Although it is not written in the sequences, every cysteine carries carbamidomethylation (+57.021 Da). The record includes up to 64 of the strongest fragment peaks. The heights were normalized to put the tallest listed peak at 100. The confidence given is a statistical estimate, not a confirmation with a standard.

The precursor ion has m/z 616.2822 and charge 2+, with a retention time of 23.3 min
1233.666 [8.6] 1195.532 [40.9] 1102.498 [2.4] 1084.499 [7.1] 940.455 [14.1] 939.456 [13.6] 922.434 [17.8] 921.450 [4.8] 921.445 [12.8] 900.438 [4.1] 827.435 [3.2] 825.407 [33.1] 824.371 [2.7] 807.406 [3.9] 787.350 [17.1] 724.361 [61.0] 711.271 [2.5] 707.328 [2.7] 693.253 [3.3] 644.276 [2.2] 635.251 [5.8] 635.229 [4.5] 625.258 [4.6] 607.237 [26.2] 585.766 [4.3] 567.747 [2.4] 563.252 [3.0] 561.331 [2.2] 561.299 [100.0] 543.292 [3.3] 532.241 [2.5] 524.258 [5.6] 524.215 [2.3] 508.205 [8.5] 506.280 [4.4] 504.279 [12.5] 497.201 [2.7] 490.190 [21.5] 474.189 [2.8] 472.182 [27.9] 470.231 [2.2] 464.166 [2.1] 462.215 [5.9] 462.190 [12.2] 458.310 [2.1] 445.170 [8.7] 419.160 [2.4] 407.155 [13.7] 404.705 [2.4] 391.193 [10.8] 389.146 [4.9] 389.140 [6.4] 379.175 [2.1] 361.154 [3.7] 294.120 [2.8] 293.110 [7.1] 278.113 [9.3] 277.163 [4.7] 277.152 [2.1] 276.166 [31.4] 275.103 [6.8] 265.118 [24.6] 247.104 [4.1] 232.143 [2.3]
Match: EYNTYGLDTR
Conf.: almost certain, 99%
PTMs: none
Elemental formula: C53H78N14O20
Calculated monoisotopic mass: 1230.5517 Da
Precursor error: -1.5 ppm
Explained intensity: 63%
Bonds covered: 8 of 9
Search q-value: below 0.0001
Protein: TonB-dependent receptor (CCNA_00138, A0A0H3C625)
Organism: Caulobacter vibrioides
Residues whose order the peaks leave open: T9-R10
Assignments: 276.166 y2, 391.193 y3, 504.279 y4, 561.299 y5, 724.361 y6, 825.407 y7, 939.456 y8, 470.231 y8++, 1102.498 y9, 293.110 b2, 407.155 b3, 508.205 b4, 543.292 y5-H2O, 707.328 y6-NH3, 807.406 y7-H2O, 921.445 y8-H2O, 922.434 y8-NH3, 1084.499 y9-H2O, 275.103 b2-H2O, 389.146 b3-H2O, 490.190 b4-H2O, 711.271 b6-NH3, 265.118 a2, 278.113 int(YN), 940.455 y8 isotope

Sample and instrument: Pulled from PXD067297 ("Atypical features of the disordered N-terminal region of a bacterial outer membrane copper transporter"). Organism(s): Caulobacter vibrioides NA1000. Conditions of this sample: strain: NA1000; medium: PYE. Digestion enzyme: trypsin. Acquired on timsTOF Pro.